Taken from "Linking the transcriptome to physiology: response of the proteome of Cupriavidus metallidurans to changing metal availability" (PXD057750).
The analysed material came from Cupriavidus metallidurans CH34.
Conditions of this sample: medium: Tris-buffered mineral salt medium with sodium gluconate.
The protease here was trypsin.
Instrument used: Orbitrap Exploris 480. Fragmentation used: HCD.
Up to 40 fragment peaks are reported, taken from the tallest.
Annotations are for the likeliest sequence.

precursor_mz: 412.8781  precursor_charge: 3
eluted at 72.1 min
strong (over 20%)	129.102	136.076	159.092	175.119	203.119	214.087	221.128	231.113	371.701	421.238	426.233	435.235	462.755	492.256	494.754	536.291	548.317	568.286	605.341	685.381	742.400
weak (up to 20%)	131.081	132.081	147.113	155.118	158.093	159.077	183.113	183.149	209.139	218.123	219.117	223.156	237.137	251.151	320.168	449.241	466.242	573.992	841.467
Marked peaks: 175.12 y1+ +R, 435.24 y3+ +PY, 218.12 y3++, 548.32 y4+ +I, 742.40 y5+ +H(cam), 371.70 y5++, 841.47 y6+ +V, 421.24 y6++, 494.75 y7++ +M(ox), 568.29 y8++ +F, 158.09 y1-NH3+, 462.76 y7-CH4SO++, 536.29 y8-CH4SO++, 231.11 b2-H2O+, 221.13 a2+, 136.08 immonium Y
Candidate: TFM(ox)VH(cam)IPYR - likely
Neutral mass: 1235.612 Da